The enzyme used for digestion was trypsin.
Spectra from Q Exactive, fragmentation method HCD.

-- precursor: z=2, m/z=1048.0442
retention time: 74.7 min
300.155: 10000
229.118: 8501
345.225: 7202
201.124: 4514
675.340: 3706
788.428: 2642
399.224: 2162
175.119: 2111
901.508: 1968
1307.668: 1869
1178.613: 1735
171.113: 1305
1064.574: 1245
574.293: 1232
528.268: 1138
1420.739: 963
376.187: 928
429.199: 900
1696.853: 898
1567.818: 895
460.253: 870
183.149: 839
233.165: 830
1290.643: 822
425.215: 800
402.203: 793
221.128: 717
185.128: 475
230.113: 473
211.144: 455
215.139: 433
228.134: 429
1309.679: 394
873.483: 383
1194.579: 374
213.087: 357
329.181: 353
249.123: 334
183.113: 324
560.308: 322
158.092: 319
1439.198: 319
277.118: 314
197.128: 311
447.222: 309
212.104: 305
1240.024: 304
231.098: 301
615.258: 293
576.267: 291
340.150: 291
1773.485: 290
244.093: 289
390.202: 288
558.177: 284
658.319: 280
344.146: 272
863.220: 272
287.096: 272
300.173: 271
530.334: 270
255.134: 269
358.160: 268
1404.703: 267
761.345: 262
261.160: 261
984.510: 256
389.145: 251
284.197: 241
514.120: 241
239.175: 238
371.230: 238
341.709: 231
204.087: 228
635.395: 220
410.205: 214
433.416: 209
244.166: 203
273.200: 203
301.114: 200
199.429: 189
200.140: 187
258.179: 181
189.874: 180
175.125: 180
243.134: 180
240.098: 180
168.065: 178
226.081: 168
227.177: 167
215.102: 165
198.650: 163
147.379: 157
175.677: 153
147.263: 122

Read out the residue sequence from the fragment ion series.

Precursor: m/z 1048.0442; charge: 2+; neutral mass: 2094.074 Da.

Stepping through the y ions from the C-terminus, beginning from water plus a proton (19.018):
y1 175.119: +156.101 = R
y3 345.225: +170.106 = a gap (could be A + V, or G + L/I, in either order)
y4 460.253: +115.028 = D
y5 574.293: +114.040 = N
y? 901.508: +327.215 = an unassigned stretch
y? 1064.574: +163.066 = Y
y? 1178.613: +114.039 = N
y? 1567.818: +389.205 = an unassigned stretch
y? 1696.853: +129.035 = E
MH+ exceeds the last y ion by 398.23, corresponding to an unassigned stretch

b ions, from the N-terminus, starting at a proton (1.007):
b2 229.118: +228.111 = a gap (could be D + L/I, or E + V, or M + P, in either order)
b3 300.155: +71.037 = A
b4 399.224: +99.069 = V
b5 528.268: +129.044 = E
b6 675.340: +147.072 = F
b7 788.428: +113.088 = L/I
b? 1194.579: +406.151 = an unassigned stretch
b? 1307.668: +113.089 = L/I
b? 1420.739: +113.071 = L/I

The complement of y 1178.613 lies 129.05 from b 788.428: E
The complement of y 574.293 lies 101.06 from b 1420.739: T

Result: [228.111 Da]AVEFLENYLLTND[170.106 Da]R, incomplete where a mass is shown. Each L may be isoleucine.

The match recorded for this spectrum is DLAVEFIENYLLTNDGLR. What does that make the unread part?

DL weighs 228.111, for the gap of 228.111.
GL weighs 170.106, for the gap of 170.106.
Peptide mass: 2094.063 Da (calculated).

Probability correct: 99%
Annotated peaks: 300.16 is b3 | 229.12 is b2 | 345.23 is y3 | 201.12 is a2 | 675.34 is b6 | 788.43 is b7 | 399.22 is b4 | 175.12 is y1 | 901.51 is y8 | 1307.67 is b11 | 1178.61 is y10 | 171.11 is int AV | 1064.57 is y9 | 574.29 is y5 | 528.27 is b5 | 1420.74 is b12 | 376.19 is int VEF | 1696.85 is y14 | 1567.82 is y13 | 460.25 is y4 | 233.17 is int FI-CO | 1290.64 is b11-NH3 | 185.13 is int LA | 215.14 is int LT | 1194.58 is b10 | 329.18 is int LTN | 249.12 is int EF-CO | 158.09 is y1-NH3 | 277.12 is int EF | 197.13 is int LT-H2O | 447.22 is int AVEF | 244.09 is int EN | 390.20 is int EFI | 658.32 is y6-NH3 | 261.16 is int FI | 284.20 is int LAV | 371.23 is a4 | 243.13 is int IE | 226.08 is int EN-H2O | 227.18 is int LL